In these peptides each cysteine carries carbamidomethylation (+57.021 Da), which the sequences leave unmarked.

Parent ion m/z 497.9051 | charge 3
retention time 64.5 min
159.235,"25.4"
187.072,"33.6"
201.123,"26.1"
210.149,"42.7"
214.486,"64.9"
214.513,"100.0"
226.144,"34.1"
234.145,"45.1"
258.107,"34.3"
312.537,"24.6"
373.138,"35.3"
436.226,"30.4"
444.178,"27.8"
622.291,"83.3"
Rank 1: DEQIGDLVGEAMSK
Confidence in the match: 90%
Molecular formula: C61H102N16O25S
Monoisotopic mass: 1490.6923 Da
Precursor mass error: +0.8 ppm
Intensity explained: 38%
Backbone bonds with an ion: 4 of 13
Organism: Mycobacterium tuberculosis
Neutral mass: 1490.693 Da
Matched peaks: {"y2": 234.145, "int(GEA)": 258.107, "b3": 373.138, "y4": 436.226, "y6": 622.291}

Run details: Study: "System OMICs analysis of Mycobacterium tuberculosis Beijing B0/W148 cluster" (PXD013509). The sample material stems from Mycobacterium tuberculosis. Experimental condition: material: cells; medium: Middlebrook 7H9 with OADC; extract: whole-cell lysate, in-gel trypsin digest. Enzyme used for proteolysis: trypsin. Spectra from Q Exactive.